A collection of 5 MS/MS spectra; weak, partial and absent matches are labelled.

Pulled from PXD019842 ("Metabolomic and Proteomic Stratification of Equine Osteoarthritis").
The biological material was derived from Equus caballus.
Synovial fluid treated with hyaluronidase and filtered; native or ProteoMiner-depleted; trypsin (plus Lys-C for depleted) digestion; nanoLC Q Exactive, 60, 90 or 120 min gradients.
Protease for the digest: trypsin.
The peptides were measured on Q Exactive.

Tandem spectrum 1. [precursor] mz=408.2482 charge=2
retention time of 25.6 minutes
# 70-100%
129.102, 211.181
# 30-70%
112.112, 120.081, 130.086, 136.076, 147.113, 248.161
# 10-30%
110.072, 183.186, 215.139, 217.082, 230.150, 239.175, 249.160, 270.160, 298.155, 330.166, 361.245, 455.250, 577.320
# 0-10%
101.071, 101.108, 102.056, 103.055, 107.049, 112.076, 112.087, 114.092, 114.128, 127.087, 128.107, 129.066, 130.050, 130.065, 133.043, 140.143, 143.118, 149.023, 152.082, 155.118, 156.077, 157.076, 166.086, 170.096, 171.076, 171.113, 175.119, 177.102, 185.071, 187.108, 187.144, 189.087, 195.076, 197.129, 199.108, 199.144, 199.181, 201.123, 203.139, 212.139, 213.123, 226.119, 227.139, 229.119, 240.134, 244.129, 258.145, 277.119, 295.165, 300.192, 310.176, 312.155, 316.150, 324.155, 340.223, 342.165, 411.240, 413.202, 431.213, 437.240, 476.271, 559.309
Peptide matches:
  [Delta:H(2)C(2)]-IVTDLTK - more likely than not, 70%
  [Delta:H(2)C(2)]-LVTDLTK - less likely, 20%
I/L variants: identical fragment masses.
Annotated peaks for the leading candidate:
ion	m/z
y1-H2O	129.102
a2	211.181
a1	112.112
y1	147.113
y2	248.161
y1-NH3	130.086
b2	239.175
y5	577.320
b4	455.250
y3	361.245
y2-H2O	230.150
internal TDL	330.166
immonium K	101.108
b3	340.223
b4-H2O	437.240
internal TDLT	431.213
y4	476.271
y5-H2O	559.309
internal TDL-H2O	312.155
internal VTD	316.150

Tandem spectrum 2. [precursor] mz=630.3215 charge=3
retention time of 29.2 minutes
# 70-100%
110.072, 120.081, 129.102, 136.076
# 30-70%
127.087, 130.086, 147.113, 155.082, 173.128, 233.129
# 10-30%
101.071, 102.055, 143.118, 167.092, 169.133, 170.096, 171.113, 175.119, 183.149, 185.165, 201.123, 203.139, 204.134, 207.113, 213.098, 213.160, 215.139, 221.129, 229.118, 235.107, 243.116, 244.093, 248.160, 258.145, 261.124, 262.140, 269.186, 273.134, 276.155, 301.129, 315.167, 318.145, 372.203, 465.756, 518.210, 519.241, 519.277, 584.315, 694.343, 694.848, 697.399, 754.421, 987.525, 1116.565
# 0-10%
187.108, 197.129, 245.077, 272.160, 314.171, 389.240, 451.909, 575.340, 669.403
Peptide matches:
  LGPYAGDVEGH[Carbamidomethyl]LSFLEK - more likely than not, 70%
Annotated peaks:
ion	m/z
immonium Y	136.076
immonium H	110.072
y1-H2O	129.102
immonium F	120.081
y1	147.113
y1-NH3	130.086
y2-H2O	258.145
a2	143.118
internal AGD	244.093
immonium E	102.055
b2	171.113
internal GPY	318.145
y8	987.525
y9	1116.565
y2	276.155
y4-NH3	519.277
y12++ iso1	694.848
y12++	694.343
y7++	465.756
y3	389.240

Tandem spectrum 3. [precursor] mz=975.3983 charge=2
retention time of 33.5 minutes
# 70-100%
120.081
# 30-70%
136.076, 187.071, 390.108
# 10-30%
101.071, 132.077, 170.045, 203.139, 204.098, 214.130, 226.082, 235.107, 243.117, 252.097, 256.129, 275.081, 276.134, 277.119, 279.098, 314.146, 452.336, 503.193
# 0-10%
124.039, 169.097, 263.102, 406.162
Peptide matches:
  NC[Carbamidomethyl]DLFEEVGEYDFQNA - highly likely, 85%
Precursor error: +1.8 ppm; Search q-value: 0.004; Organism: Equus caballus; Stretches of unproven order: N1-C2, F5-Q14, N15-A16
Annotated peaks:
ion	m/z
immonium F	120.081
immonium Y	136.076
b3	390.108
y2-NH3	187.071
b2	275.081
b4	503.193
internal FQ	276.134
internal DF-CO	235.107
immonium Q	101.071
y3-H2O	314.146
y2	204.098
internal YD	279.098
internal FE	277.119
internal DF	263.102
internal FEE	406.162

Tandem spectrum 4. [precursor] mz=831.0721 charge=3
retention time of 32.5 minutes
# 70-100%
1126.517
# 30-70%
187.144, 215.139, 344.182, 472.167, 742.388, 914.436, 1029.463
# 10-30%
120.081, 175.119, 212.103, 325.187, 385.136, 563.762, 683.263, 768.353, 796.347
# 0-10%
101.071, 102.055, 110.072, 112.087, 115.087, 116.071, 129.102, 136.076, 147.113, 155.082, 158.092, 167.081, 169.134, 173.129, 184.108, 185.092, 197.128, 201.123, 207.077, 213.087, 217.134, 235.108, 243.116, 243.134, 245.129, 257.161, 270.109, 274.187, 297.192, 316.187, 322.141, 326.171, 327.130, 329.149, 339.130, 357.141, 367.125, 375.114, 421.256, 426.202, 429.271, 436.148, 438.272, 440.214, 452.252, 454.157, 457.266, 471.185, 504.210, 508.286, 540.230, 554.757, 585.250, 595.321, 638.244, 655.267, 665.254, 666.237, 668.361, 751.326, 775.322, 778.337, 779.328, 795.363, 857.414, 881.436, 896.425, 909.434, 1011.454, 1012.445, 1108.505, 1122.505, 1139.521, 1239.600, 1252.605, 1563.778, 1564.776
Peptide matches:
  TLEIPGNSDPN[Deamidated]IIPDGDFSSFVR - more likely than not, 80%
  TLEIPGN[Deamidated]SDPNIIPDGDFSSFVR - less likely, 15%
The peaks do not settle the modification site.
Organism: Equus caballus
Annotated peaks for the leading candidate:
ion	m/z
y10	1126.517
b2	215.139
b3	344.182
a2	187.144
y8	914.436
y6	742.388
y9	1029.463
y10++	563.762
y1	175.119
internal PDGD	385.136
immonium F	120.081
b11	1139.521
internal LE	243.134
y10-H2O	1108.505
b4	457.266
internal DP	213.087
b2-H2O	197.128
y5	595.321
b9-H2O	909.434
y11	1239.600
internal PDG	270.109
internal DP-CO	185.092
y7	857.414
immonium E	102.055
y4	508.286
internal PG	155.082
a4	429.271
b3-H2O	326.171
internal PGNSD	471.185
y9-NH3	1012.445
a3	316.187
y9-H2O	1011.454
b12	1252.605
y10-H2O++	554.757
internal FS	235.108
y2-NH3	257.161
y14	1564.776
y3	421.256
immonium R-NH3	112.087
y8-H2O	896.425
b11-NH3	1122.505
y2	274.187
internal FSS	322.141
y1-NH3	158.092

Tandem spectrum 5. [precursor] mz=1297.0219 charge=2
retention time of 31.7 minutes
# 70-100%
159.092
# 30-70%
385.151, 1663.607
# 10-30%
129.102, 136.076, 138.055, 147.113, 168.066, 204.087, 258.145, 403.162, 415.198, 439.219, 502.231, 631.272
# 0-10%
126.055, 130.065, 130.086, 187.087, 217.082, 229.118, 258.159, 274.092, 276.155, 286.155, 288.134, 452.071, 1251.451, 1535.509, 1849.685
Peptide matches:
  DTWVELWPEADEC[Carbamidomethyl]QDEEYEK + a sodium ion in place of a proton (+21.982 Da) (site open) - highly likely, 90%
Organism: Equus caballus
Annotated peaks:
ion	m/z
immonium W	159.092
b3-H2O	385.151
y13	1663.607
b3	403.162
b4	502.231
y1	147.113
y3	439.219
y1-H2O	129.102
b5	631.272
immonium Y	136.076
internal WVE	415.198
y2-H2O	258.145
internal VE	229.118
y14	1849.685
internal TW	288.134
y9	1251.451
y1-NH3	130.086
internal WV	286.155
internal WV-CO	258.159
y2	276.155
b2	217.082